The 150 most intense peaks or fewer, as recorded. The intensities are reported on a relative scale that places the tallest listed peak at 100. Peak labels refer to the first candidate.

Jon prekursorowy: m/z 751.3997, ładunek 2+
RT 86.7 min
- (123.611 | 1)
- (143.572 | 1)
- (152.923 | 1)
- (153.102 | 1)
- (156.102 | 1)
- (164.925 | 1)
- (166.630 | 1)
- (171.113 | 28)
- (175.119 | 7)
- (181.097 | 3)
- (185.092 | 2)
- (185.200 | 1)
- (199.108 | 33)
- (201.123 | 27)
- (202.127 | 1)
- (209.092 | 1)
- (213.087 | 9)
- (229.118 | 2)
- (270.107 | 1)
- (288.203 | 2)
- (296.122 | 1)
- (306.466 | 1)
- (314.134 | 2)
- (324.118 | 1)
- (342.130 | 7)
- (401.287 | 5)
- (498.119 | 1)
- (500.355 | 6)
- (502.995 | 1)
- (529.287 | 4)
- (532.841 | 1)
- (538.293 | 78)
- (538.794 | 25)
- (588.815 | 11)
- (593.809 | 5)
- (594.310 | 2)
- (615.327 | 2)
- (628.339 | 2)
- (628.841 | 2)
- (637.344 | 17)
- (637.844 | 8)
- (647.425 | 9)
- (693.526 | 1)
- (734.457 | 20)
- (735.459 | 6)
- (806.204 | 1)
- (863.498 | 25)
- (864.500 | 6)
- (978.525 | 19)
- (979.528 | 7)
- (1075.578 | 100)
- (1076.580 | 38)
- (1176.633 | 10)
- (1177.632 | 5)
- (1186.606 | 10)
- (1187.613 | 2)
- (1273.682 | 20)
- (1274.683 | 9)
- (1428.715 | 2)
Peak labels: 175.119 y1 | 288.203 y2 | 401.287 y3 | 500.355 y4 | 647.425 y5 | 734.457 y6 | 863.498 y7 | 978.525 y8 | 1075.578 y9 | 538.293 y9^2 | 1176.633 y10 | 588.815 y10^2 | 1273.682 y11 | 637.344 y11^2 | 229.118 b2 | 529.287 y9-18^2 | 628.339 y11-18^2 | 201.123 a2 | 171.113 int. PT-28 | 181.097 int. PT-18 | 185.092 int. PD-28 | 199.108 int. PT | 213.087 int. PD | 296.122 int. TPD-18 | 314.134 int. TPD | 324.118 int. PDE-18 | 342.130 int. PDE | 202.127 a2+i | 538.794 y9^2+i | 628.841 y11-18^2+i | 637.844 y11^2+i | 735.459 y6+i | 864.500 y7+i | 979.528 y8+i | 1076.580 y9+i | 1177.632 y10+i | 1274.683 y11+i
Assignment: DIPTPDESFVIIR (confidence 99%)
Molecular formula: C68H108N16O22; Theoretical neutral mass: 1500.7824 Da; Precursor mass error: +1.6 ppm; Share of listed intensity explained: 93%; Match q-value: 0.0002; From protein: Phosphoribulokinase (THSYN_17395, A0A2K8UAD2); Residues: 227-239; Taxon: Candidatus Thiodictyon

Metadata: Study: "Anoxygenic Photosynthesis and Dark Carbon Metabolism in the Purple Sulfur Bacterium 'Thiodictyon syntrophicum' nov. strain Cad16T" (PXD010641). Species: Candidatus Thiodictyon syntrophicum str. Cad16. Purple sulfur bacterium str. Cad16T cultures were incubated in dialysis bags in the Lake Cadagno chemocline for three months. Samples were taken during day (light) and night (dark) to compare the proteome by label-free quantitative proteomics. Conditions of this sample: strain: Cad16T; genome: GCA_002813775.1; material: cells from in situ dialysis bag culture; medium: autotrophic Pfennig's medium II; setting: Lake Cadagno chemocline, in situ. enzyme=trypsin. Instrument used: Q Exactive. Fragmentation used: HCD.